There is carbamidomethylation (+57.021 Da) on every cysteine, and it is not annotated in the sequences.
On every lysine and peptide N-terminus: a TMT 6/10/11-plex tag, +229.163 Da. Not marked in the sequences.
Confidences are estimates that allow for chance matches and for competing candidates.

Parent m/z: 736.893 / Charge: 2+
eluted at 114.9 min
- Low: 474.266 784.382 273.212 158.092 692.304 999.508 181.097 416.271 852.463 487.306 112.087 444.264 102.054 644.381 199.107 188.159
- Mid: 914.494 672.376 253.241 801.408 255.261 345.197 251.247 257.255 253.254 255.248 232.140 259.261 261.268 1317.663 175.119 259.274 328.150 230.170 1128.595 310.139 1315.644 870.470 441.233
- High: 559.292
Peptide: DVDIPTEIEGR - secure
Mods: only the fixed ones
Cleavages seen: 8 of 10
Protein's organism: Mytilus galloprovincialis
Observed mass: 1471.771 Da
Order not fixed by the main ion series: P5-T6, I8-E9
Annotated peaks:
102.054  immonium E
112.087  immonium R-NH3
158.092  y1-NH3
175.119  y1
181.097  internal PT-H2O
199.107  internal PT
230.170  cleaved tag
232.140  y2
310.139  internal PTE-H2O
328.150  internal PTE
345.197  b1
416.271  a2
441.233  internal IPTE
444.264  b2
474.266  y4
559.292  b3
644.381  a4
672.376  b4
784.382  y7-NH3
801.408  y7
852.463  b6-H2O
870.470  b6
914.494  y8
1128.595  y10

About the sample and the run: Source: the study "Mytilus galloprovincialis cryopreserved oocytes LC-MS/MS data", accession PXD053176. Organism of origin: Mytilus galloprovincialis. Recorded for this sample: material: oocytes; multiplexed conditions: seawater control, DMSO 1.5 M, ethylene glycol 1.5 M, each cryoprotectant with flash freezing or monitored slow freezing; fraction: 1. For digestion, trypsin was used. The instrument was LTQ Orbitrap Elite.